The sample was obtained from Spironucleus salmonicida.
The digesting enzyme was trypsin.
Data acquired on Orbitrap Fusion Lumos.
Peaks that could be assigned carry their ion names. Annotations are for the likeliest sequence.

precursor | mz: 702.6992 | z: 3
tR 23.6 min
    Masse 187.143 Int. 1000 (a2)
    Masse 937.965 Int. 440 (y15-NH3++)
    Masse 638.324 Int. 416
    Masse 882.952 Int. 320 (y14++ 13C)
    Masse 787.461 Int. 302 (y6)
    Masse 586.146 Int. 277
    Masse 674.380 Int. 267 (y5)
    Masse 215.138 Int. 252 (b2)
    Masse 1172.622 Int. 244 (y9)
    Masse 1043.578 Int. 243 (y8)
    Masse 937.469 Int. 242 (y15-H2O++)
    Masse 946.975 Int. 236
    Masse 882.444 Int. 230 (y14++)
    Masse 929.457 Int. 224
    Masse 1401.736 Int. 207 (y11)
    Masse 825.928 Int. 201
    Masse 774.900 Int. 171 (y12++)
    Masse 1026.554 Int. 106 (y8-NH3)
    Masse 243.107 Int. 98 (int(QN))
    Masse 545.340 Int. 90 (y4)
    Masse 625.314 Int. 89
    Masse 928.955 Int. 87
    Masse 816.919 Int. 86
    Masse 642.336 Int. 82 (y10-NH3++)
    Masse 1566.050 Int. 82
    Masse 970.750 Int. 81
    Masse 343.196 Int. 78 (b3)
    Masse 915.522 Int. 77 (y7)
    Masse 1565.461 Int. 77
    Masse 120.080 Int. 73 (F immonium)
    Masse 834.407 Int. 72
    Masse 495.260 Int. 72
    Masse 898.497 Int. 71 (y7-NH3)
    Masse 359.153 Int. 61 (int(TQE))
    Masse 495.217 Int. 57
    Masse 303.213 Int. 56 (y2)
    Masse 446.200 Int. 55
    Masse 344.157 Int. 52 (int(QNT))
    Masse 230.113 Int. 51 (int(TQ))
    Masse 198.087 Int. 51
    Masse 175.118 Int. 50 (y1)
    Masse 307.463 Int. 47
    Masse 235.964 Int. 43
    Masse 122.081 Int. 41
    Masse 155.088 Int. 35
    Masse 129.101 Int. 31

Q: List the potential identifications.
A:
  TIQNTFTQEQQIEELKR	99%

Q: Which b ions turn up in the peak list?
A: b2 and b3.

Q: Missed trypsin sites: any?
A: Yes: after K16 (1 in all).